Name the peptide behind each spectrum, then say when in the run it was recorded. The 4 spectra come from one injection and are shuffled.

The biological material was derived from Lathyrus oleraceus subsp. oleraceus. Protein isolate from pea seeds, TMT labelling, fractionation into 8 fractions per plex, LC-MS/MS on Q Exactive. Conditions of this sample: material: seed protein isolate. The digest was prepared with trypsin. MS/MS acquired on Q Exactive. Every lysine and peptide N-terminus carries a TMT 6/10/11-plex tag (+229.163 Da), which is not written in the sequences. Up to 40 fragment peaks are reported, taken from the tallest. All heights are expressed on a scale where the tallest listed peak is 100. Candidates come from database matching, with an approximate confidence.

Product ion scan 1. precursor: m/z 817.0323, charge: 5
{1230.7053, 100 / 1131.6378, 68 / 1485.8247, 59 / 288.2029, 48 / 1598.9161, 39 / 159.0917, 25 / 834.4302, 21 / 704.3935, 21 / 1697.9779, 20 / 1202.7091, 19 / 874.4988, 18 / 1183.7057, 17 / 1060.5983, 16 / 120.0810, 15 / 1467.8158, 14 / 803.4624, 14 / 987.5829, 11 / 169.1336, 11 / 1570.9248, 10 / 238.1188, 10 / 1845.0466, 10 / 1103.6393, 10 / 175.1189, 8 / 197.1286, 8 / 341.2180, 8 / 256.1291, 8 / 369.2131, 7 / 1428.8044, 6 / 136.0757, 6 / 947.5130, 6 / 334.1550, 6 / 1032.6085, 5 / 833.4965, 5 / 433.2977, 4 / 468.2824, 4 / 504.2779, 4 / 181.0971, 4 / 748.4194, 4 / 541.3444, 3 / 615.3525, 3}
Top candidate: FREGDIIAVPTGIVFWMYNDQDTPVIAVSLTDIR
Confidence in the match: 0.99
Peaks accounted for:
{1230.7053, 100 (b9) / 1131.6378, 68 (b8) / 1485.8247, 59 (b12) / 288.2029, 48 (y2) / 1598.9161, 39 (b13) / 159.0917, 25 (W immonium) / 834.4302, 21 (b5) / 704.3935, 21 (y6) / 1697.9779, 20 (b14) / 1202.7091, 19 (a9) / 874.4988, 18 (y8) / 1183.7057, 17 (y11) / 1060.5983, 16 (b7) / 120.0810, 15 (F immonium) / 1467.8158, 14 (b12-18) / 803.4624, 14 (y7) / 987.5829, 11 (y9) / 169.1336, 11 (internal-VP-28) / 1570.9248, 10 (a13) / 238.1188, 10 (internal-PTG-18) / 1845.0466, 10 (b15) / 1103.6393, 10 (a8) / 175.1189, 8 (y1) / 197.1286, 8 (internal-VP) / 341.2180, 8 (unknown) / 256.1291, 8 (internal-PTG) / 369.2131, 7 (internal-AVPT) / 1428.8044, 6 (b11) / 136.0757, 6 (Y immonium) / 947.5130, 6 (b6) / 334.1550, 6 (internal-FW) / 1032.6085, 5 (a7) / 833.4965, 5 (unknown) / 433.2977, 4 (unknown) / 468.2824, 4 (internal-PTGIV) / 504.2779, 4 (y4) / 181.0971, 4 (unknown) / 748.4194, 4 (unknown) / 541.3444, 3 (unknown) / 615.3525, 3 (internal-PTGIVF)}
tR = 104.7 min

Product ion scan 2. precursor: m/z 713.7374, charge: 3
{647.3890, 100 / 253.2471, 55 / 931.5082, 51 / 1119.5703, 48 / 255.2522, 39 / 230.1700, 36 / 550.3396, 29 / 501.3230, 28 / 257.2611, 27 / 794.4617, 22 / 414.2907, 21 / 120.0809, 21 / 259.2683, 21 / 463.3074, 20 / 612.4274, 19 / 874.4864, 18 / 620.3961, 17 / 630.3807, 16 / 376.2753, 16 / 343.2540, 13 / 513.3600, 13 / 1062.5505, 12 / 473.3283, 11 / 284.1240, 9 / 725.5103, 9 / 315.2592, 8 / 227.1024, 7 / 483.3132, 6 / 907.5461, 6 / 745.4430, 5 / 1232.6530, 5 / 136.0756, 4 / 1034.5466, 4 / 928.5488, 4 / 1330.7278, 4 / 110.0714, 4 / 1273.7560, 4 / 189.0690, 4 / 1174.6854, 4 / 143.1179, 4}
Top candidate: LASFPEGMGIIFPSSK
Confidence in the match: 0.99
Peaks accounted for:
{647.3890, 100 (y4) / 253.2471, 55 (unknown) / 931.5082, 51 (b7) / 1119.5703, 48 (b9) / 255.2522, 39 (unknown) / 230.1700, 36 (cleaved tag) / 550.3396, 29 (y3) / 501.3230, 28 (b3) / 257.2611, 27 (unknown) / 794.4617, 22 (y5) / 414.2907, 21 (b2) / 120.0809, 21 (F immonium) / 259.2683, 21 (unknown) / 463.3074, 20 (y2) / 612.4274, 19 (unknown) / 874.4864, 18 (b6) / 620.3961, 17 (unknown) / 630.3807, 16 (b4-18) / 376.2753, 16 (y1) / 343.2540, 13 (b1) / 513.3600, 13 (unknown) / 1062.5505, 12 (b8) / 473.3283, 11 (a3) / 284.1240, 9 (internal-PEG) / 725.5103, 9 (unknown) / 315.2592, 8 (a1) / 227.1024, 7 (internal-PE) / 483.3132, 6 (b3-18) / 907.5461, 6 (y6) / 745.4430, 5 (b5) / 1232.6530, 5 (b10) / 136.0756, 4 (unknown) / 1034.5466, 4 (a8) / 928.5488, 4 (unknown) / 1330.7278, 4 (unknown) / 110.0714, 4 (unknown) / 1273.7560, 4 (unknown) / 189.0690, 4 (internal-GM) / 1174.6854, 4 (unknown) / 143.1179, 4 (unknown)}
tR = 84.1 min

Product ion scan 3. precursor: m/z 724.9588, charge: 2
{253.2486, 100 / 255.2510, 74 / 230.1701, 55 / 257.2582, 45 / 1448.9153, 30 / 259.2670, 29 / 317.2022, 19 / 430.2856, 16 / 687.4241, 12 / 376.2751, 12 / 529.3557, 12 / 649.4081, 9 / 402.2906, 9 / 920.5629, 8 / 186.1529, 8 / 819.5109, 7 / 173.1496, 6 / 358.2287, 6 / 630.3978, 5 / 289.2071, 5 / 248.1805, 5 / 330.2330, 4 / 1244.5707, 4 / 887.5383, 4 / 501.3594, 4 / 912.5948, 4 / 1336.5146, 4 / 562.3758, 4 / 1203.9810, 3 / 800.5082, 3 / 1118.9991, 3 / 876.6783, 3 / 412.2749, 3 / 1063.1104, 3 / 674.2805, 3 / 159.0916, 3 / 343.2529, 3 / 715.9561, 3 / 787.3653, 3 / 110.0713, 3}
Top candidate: SLVTGISSVK
Confidence in the match: 0.99
Peaks accounted for:
{253.2486, 100 (unknown) / 255.2510, 74 (unknown) / 230.1701, 55 (cleaved tag) / 257.2582, 45 (unknown) / 1448.9153, 30 (precursor) / 259.2670, 29 (unknown) / 317.2022, 19 (b1) / 430.2856, 16 (b2) / 687.4241, 12 (b5) / 376.2751, 12 (y1) / 529.3557, 12 (b3) / 649.4081, 9 (y4) / 402.2906, 9 (a2) / 920.5629, 8 (y7) / 186.1529, 8 (unknown) / 819.5109, 7 (y6) / 173.1496, 6 (unknown) / 358.2287, 6 (unknown) / 630.3978, 5 (b4) / 289.2071, 5 (a1) / 248.1805, 5 (unknown) / 330.2330, 4 (unknown) / 1244.5707, 4 (unknown) / 887.5383, 4 (b7) / 501.3594, 4 (a3) / 912.5948, 4 (unknown) / 1336.5146, 4 (unknown) / 562.3758, 4 (y3) / 1203.9810, 3 (unknown) / 800.5082, 3 (b6) / 1118.9991, 3 (unknown) / 876.6783, 3 (unknown) / 412.2749, 3 (b2-18) / 1063.1104, 3 (unknown) / 674.2805, 3 (unknown) / 159.0916, 3 (unknown) / 343.2529, 3 (unknown) / 715.9561, 3 (precursor-18^2) / 787.3653, 3 (unknown) / 110.0713, 3 (unknown)}
tR = 53.3 min

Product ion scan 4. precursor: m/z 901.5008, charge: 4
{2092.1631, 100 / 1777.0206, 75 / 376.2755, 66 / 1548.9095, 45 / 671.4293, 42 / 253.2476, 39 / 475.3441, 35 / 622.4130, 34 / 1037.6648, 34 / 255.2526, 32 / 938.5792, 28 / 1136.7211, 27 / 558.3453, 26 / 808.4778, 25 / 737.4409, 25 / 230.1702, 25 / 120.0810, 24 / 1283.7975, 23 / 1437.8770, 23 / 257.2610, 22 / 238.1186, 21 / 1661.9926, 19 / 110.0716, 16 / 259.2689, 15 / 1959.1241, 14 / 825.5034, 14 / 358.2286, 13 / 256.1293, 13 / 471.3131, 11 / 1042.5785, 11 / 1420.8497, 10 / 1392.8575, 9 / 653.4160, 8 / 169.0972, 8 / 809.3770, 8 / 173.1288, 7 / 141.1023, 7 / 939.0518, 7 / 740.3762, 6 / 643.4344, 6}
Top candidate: QISLPGLVVFHQLDVTDPASITSFADFVK
Confidence in the match: 0.99
Peaks accounted for:
{2092.1631, 100 (b17) / 1777.0206, 75 (b14) / 376.2755, 66 (y1) / 1548.9095, 45 (b12) / 671.4293, 42 (b4) / 253.2476, 39 (unknown) / 475.3441, 35 (y2) / 622.4130, 34 (y3) / 1037.6648, 34 (b8) / 255.2526, 32 (unknown) / 938.5792, 28 (b7) / 1136.7211, 27 (b9) / 558.3453, 26 (b3) / 808.4778, 25 (y5) / 737.4409, 25 (y4) / 230.1702, 25 (cleaved tag) / 120.0810, 24 (F immonium) / 1283.7975, 23 (b10) / 1437.8770, 23 (unknown) / 257.2610, 22 (unknown) / 238.1186, 21 (internal-PAS-18) / 1661.9926, 19 (b13) / 110.0716, 16 (H immonium) / 259.2689, 15 (unknown) / 1959.1241, 14 (b16-18) / 825.5034, 14 (b6) / 358.2286, 13 (b1) / 256.1293, 13 (internal-PAS) / 471.3131, 11 (b2) / 1042.5785, 11 (y7) / 1420.8497, 10 (b11) / 1392.8575, 9 (a11) / 653.4160, 8 (b4-18) / 169.0972, 8 (internal-PA) / 809.3770, 8 (unknown) / 173.1288, 7 (unknown) / 141.1023, 7 (internal-PA-28) / 939.0518, 7 (unknown) / 740.3762, 6 (unknown) / 643.4344, 6 (a4)}
tR = 100.7 min